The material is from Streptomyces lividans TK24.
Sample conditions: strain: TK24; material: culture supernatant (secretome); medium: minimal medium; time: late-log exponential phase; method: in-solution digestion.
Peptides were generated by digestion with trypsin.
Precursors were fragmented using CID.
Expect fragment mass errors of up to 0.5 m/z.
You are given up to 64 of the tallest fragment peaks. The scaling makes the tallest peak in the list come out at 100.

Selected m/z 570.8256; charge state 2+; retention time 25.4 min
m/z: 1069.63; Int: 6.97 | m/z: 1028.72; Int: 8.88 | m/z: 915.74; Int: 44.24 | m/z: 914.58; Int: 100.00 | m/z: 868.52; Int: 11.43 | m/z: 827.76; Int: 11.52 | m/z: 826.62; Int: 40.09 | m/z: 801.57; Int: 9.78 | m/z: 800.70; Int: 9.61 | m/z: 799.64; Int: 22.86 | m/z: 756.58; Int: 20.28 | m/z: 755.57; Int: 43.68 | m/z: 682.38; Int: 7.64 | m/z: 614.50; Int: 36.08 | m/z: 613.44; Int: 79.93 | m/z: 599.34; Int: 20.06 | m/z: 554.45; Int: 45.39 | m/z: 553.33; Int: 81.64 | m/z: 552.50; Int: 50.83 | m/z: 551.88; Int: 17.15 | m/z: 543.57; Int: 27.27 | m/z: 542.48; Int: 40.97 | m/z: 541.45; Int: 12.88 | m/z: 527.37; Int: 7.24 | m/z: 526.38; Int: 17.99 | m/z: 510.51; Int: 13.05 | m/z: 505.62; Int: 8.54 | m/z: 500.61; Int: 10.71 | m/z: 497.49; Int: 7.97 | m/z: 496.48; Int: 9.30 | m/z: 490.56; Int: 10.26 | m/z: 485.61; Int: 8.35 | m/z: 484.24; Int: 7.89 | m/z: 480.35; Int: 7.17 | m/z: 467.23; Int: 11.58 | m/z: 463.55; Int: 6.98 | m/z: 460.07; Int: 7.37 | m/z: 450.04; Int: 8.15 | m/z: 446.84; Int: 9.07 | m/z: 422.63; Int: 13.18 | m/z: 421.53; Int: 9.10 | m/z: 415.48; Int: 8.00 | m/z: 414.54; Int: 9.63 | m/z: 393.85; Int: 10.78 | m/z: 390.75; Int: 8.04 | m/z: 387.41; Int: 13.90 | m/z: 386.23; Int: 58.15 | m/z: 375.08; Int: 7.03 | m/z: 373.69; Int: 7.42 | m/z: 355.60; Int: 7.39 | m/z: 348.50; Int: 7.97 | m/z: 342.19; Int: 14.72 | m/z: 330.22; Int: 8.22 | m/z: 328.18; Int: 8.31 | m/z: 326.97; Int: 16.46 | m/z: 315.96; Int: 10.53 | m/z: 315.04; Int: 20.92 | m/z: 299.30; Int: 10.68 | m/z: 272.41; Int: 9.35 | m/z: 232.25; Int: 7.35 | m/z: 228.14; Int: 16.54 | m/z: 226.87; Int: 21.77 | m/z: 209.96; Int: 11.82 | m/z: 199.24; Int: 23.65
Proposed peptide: ILDWAGVAPAK, 0.99
Formula: C54H85N13O14 | Theoretical neutral mass: 1139.6339 Da | Explained intensity: 49% | Bonds covered: 7 of 10 | Protein match: Prolyl tri/tetrapeptidyl aminopeptidase (ptp, A0ABM5R5R3) | Organism: Streptomyces lividans | Neutral mass: 1139.637 Da
Ions assigned:
199.24 a2
315.04 y3
342.19 b3
386.23 y4
387.41 y4 13C
485.61 y5
542.48 y6
599.34 b5
613.44 y7
614.50 y7 13C
755.57 b7
756.58 b7 13C
799.64 y8
800.70 y8 13C
826.62 b8
827.76 b8 13C
914.58 y9
915.74 y9 13C